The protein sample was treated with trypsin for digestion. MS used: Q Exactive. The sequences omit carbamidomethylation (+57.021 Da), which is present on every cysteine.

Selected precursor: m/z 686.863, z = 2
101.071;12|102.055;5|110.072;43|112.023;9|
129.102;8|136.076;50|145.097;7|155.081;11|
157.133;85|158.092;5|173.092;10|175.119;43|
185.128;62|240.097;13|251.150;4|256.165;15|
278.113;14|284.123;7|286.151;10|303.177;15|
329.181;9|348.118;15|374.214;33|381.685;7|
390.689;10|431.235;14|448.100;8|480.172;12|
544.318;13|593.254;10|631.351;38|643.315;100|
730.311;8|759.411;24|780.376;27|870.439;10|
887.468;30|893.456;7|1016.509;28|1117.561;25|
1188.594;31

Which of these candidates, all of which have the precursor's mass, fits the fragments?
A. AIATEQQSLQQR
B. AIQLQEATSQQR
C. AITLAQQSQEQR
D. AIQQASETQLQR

A, that is, AIATEQQSLQQR.

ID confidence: 99%
Peak identities:
- 175.119: y1 +R
- 303.177: y2 +Q
- 431.235: y3 +Q
- 544.318: y4 +L
- 631.351: y5 +S
- 759.411: y6 +Q
- 887.468: y7 +Q
- 1016.509: y8 +E
- 1117.561: y9 +T
- 1188.594: y10 +A
- 185.128: b2 +AI
- 256.165: b3 +A
- 158.092: y1-NH3
- 286.151: y2-NH3
- 870.439: y7-NH3
- 157.133: a2
- 145.097: internal-AT-CO
- 155.081: internal-AT-H2O
- 173.092: internal-AT
- 329.181: internal-QSL
- 101.071: immonium Q
- 102.055: immonium E